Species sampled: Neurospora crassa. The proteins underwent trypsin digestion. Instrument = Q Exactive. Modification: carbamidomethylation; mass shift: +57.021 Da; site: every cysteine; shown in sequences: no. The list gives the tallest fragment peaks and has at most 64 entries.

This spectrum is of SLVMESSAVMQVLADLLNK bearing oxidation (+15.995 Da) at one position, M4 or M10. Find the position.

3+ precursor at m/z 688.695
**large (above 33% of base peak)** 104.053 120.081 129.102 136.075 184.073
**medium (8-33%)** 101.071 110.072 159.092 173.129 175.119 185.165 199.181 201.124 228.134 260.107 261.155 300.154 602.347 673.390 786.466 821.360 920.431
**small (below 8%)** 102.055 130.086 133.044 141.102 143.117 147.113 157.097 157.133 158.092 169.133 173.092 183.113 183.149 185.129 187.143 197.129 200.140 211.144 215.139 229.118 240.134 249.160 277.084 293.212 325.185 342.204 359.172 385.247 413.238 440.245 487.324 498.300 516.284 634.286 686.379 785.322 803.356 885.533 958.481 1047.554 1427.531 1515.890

The answer is M4, corresponding to SLVM[+15.9949]ESSAVMQVLADLLNK. Modification at M4 explains b8 at 821.360 and b9 at 920.431; modification at M10 does not.

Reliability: very strong
Fragment ions: 147.113 = y1 +K | 261.155 = y2 +N | 487.324 = y4 +LL | 602.347 = y5 +D | 673.390 = y6 +A | 786.466 = y7 +L | 885.533 = y8 +V | 201.124 = b2 +SL | 821.360 = b8 | 920.431 = b9 +V | 129.102 = y1-H2O | 130.086 = y1-NH3 | 498.300 = y9-H2O 2+ | 183.113 = b2-H2O | 803.356 = b8-H2O | 173.129 = a2 | 300.154 = LAD internal | 359.172 = VMQ internal | 413.238 = LADL internal | 101.071 = Imm-Q | 102.055 = Imm-E | 104.053 = Imm-M